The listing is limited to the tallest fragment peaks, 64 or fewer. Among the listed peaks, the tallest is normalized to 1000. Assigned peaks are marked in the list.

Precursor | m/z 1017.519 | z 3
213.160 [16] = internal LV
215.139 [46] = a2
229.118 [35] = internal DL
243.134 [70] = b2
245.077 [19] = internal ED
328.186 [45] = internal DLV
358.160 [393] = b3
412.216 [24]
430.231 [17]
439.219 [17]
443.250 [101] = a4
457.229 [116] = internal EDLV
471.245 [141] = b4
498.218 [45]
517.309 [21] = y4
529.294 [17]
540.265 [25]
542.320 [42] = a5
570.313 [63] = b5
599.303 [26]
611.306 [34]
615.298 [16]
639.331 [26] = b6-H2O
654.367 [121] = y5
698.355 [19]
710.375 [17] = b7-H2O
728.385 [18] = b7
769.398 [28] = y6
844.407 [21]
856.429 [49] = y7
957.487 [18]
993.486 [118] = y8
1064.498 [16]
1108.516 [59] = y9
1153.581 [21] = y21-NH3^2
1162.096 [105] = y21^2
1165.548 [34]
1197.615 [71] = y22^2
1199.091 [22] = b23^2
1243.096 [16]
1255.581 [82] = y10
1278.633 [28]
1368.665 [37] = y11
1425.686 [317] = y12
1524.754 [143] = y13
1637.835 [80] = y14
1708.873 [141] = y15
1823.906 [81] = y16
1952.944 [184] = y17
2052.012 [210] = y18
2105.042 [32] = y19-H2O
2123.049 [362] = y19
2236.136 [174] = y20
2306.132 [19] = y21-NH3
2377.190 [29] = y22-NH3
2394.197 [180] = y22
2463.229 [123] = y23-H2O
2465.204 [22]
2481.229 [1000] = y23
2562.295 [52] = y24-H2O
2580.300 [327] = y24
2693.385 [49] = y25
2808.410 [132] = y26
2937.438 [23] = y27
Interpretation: IEDLVSASLAVEDALVGLFDHSDHTLQR (prob. 99%)
Modifications: none; Intensity explained: 93%; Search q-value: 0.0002; Precursor neutral mass: 3049.535 Da

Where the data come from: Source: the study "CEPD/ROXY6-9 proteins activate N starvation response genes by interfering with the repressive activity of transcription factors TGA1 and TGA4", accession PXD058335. Sampled organism(s): Arabidopsis thaliana. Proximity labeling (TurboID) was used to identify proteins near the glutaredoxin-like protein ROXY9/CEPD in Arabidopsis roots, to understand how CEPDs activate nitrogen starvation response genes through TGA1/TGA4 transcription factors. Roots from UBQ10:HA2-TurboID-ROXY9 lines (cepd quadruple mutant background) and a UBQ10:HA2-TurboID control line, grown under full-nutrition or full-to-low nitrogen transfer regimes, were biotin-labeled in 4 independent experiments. Enzyme used for proteolysis: trypsin. Mass spectrometer used: Q Exactive HF. Fragment m/z values are singly charged equivalents where a charge could be assigned, and as recorded otherwise.